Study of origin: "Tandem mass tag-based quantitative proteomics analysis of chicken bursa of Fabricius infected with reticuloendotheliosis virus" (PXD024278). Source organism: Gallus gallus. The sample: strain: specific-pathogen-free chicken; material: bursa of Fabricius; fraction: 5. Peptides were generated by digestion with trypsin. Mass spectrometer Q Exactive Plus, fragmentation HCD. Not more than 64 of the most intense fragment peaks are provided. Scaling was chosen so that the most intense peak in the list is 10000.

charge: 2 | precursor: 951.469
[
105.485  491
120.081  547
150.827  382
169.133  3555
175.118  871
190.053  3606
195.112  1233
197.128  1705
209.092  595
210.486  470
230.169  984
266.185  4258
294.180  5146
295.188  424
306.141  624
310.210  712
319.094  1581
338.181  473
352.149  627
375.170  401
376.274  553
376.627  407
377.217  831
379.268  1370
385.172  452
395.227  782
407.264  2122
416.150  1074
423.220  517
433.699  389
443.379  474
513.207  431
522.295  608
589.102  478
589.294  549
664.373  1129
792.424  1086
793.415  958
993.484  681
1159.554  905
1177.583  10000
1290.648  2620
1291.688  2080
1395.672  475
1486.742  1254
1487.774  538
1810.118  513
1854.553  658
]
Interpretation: [Acetyl]-M[Oxidation]EPPVLPSAEEAAALYR 99%
Chemical formula: C84H132N20O28S
Calculated mass: 1900.9241 Da
Explained intensity: 68%
Neutral mass: 1900.923 Da
Order not fixed by the main ion series: P7-S8, A9-E10, A14-L15
Identified fragments: 169.133 -> PV-CO internal; 175.118 -> y1; 190.053 -> b1; 195.112 -> PP internal; 197.128 -> PV internal; 294.180 -> PPV internal; 310.210 -> PVL internal; 319.094 -> b2; 338.181 -> y2; 352.149 -> b3-CH4SO; 385.172 -> PSAE internal; 407.264 -> PPVL internal; 416.150 -> b3; 423.220 -> EPPV internal; 513.207 -> b4; 522.295 -> y4; 589.294 -> y11 2+; 664.373 -> y6; 792.424 -> y15 2+; 793.415 -> y7; 993.484 -> y9; 1159.554 -> y11-H2O; 1177.583 -> y11; 1290.648 -> y12